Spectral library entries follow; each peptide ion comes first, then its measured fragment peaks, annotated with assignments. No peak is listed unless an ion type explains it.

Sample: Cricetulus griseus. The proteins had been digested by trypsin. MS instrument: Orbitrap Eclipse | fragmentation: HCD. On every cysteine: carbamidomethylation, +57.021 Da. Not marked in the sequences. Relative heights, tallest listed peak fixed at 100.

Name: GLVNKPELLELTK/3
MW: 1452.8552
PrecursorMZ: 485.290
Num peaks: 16
171.113 25 b2
248.161 8 y2
361.244 7 y3
468.279 5 internal KPEL
471.780 10 y8²⁺
490.290 14 y4
535.826 22 y9²⁺
582.318 11 internal PELLE
592.850 24 y10²⁺
603.373 12 y5
633.868 8 y11-NH3²⁺
642.383 37 y11²⁺
695.393 8 internal PELLEL
716.458 6 y6
942.546 100 y8
1070.633 8 y9
P(correct): 0.99

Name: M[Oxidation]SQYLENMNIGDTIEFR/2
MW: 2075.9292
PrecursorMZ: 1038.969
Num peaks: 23
175.119 19 y1
216.098 11 internal SQ
235.073 14 b2
322.186 43 y2
363.133 36 b3
379.164 11 internal SQY
451.228 36 y3
498.200 10 a4
526.194 24 b4
564.310 13 y4
639.280 11 b5
665.359 43 y5
780.391 13 y6
837.409 100 y7
950.507 33 y8
1064.532 66 y9
1176.533 8 b10-CH4SO
1195.570 35 y10
1309.620 59 y11
1421.644 16 y12-NH3
1438.663 56 y12
1551.756 49 y13
1714.819 34 y14
P(correct): 0.99

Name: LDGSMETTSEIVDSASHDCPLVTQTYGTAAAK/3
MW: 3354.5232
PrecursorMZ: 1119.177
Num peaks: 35
260.088 21 internal DGS
286.141 30 b3
289.186 20 y3
345.174 16 a4
355.161 31 b4-H2O
360.222 26 y4
373.116 28 internal DCP
373.172 34 b4
391.126 24 internal DGSM
486.203 23 b5-H2O
518.293 30 y6
633.253 24 b6
681.355 25 y7
782.401 30 y8
817.333 16 b8-H2O
910.452 28 y9
989.465 20 y19²⁺
989.969 34 y19²⁺ isotope
1011.510 100 y10
1046.987 19 y20²⁺
1096.516 28 y21²⁺
1110.574 31 y11
1153.058 31 y22²⁺
1153.560 66 y22²⁺ isotope
1252.587 25 y24-NH3²⁺
1261.106 21 y24²⁺
1311.619 28 y25²⁺
1320.717 41 y13
1321.726 55 y13 isotope
1362.160 31 y26²⁺
1418.173 23 y27-NH3²⁺
1418.663 44 y27-NH3²⁺ isotope
1480.733 18 y14
1595.777 22 y15
1596.779 29 y15 isotope
P(correct): 0.99

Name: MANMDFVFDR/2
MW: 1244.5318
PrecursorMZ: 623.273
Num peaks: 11
175.089 90 a2
175.119 56 y1
203.083 80 b2
317.127 48 b3
437.218 24 y3
536.284 41 y4
683.347 61 y5
798.372 100 y6
929.423 62 y7
1043.450 83 y8
1114.502 47 y9
P(correct): 0.99

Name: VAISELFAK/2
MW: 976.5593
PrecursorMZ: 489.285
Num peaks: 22
120.081 14 immonium F
129.102 9 y1-H2O
130.086 3 y1-NH3
143.118 78 a2
147.113 13 y1
157.134 12 internal AI-CO
171.112 70 b2
185.128 4 internal AI
201.123 13 y2-NH3
218.150 13 y2
284.196 4 b3
330.166 10 internal ISE
365.218 24 y3
401.206 3 internal AISE
404.235 5 y7²⁺
443.253 4 internal ISEL
477.235 9 internal SELF
478.302 12 y4
607.343 16 y5
694.375 100 y6
807.458 89 y7
878.497 48 y8
P(correct): 0.99

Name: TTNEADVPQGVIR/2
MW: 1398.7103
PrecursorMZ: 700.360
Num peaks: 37
157.095 3 internal GV
175.106 5 a2
175.119 5 y1
185.091 4 b2-H2O
203.102 7 b2
216.098 9 internal TN
226.082 5 internal NE-H2O
226.117 2 internal PQ
244.092 14 internal NE
283.140 2 internal PQG
288.203 8 y2
297.118 2 internal NEA-H2O
299.135 5 b3-H2O
315.129 4 internal NEA
317.144 4 b3
335.206 3 y6²⁺
345.139 2 internal TNE
428.173 2 b4-H2O
429.162 3 b4-NH3
430.155 11 internal NEAD
444.292 4 y4
446.187 6 b4
499.210 2 b5-H2O
517.220 3 b5
572.348 2 y5
614.246 2 b6-H2O
615.229 2 b6-NH3
632.250 5 b6
652.380 3 y6-NH3
669.403 100 y6
691.853 6 prec-NH3²⁺
768.471 26 y7
883.497 37 y8
954.533 40 y9
1083.578 15 y10
1112.528 4 b11
1197.616 16 y11
P(correct): 0.99